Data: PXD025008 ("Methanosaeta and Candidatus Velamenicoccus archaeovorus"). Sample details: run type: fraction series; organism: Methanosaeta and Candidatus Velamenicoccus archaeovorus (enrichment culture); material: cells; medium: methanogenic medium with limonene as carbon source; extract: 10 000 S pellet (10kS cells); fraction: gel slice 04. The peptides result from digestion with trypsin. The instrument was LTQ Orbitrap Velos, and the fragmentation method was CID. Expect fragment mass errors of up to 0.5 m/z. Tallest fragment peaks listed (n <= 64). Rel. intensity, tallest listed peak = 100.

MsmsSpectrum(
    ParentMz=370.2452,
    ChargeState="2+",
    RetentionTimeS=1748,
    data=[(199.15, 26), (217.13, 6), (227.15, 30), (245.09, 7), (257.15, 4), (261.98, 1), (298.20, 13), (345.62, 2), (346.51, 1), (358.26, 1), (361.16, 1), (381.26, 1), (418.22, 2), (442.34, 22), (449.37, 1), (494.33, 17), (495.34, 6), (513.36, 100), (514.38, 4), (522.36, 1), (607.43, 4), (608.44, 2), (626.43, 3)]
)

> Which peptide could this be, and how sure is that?
1. IIAPLGR: very likely

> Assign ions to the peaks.
442.34: y4
513.36: y5
257.15: y5(2+)
626.43: y6
227.15: b2
298.20: b3
199.15: a2
514.38: y5 M+1

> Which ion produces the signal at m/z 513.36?
The ion observed at m/z 513.36 is y5. It represents the last 5 residues (APLGR), charge 1+.

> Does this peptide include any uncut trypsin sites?
None.

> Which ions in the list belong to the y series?
y4, y5 and y6.

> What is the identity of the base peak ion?
Identity of m/z 513.36: y5 - the last 5 residues (APLGR), charge 1+.